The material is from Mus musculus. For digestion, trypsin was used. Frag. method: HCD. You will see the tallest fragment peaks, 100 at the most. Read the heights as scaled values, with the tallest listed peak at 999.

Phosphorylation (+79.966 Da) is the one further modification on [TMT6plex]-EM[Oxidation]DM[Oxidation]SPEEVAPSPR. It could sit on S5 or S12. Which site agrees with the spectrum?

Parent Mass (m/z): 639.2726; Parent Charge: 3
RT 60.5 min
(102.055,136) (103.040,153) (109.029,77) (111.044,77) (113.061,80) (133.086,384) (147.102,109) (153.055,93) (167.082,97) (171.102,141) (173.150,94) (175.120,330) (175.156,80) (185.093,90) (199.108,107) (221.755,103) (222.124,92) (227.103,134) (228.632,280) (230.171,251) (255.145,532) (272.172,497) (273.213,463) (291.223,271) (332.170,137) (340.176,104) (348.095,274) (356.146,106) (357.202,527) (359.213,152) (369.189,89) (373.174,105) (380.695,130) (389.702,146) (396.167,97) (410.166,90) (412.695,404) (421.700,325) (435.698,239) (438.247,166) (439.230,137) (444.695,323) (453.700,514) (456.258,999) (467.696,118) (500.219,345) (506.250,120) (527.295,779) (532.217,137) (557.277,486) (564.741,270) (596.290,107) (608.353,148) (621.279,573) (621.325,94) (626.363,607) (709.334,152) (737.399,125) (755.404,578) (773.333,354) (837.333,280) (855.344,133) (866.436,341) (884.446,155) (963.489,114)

S5 bears the modification, and the peptide is [TMT6plex]-EM[Oxidation]DM[Oxidation]S[Phospho]PEEVAPSPR. y4 at 456.258, y5 at 527.295 and y6 at 626.363: consistent with S5, not with S12.

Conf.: secure
Marked peaks: 102.055 is immonium E; 167.082 is int. PS-H2O; 171.102 is y3-H2O^2; 175.120 is y1; 185.093 is int. PS; 199.108 is int. PE-CO; 227.103 is int. PE; 228.632 is y4^2; 230.171 is whole tag; 255.145 is y2-NH3; 272.172 is y2; 356.146 is int. PEE; 359.213 is b1; 438.247 is y4-H2O; 439.230 is y4-NH3; 456.258 is y4; 506.250 is b2; 527.295 is y5; 557.277 is b3-CH4SO; 608.353 is y6-H2O; 621.279 is b3; 626.363 is y6; 737.399 is y7-H2O; 755.404 is y7; 837.333 is b5-H3PO4; 866.436 is y8-H2O; 884.446 is y8; 963.489 is y9-H2O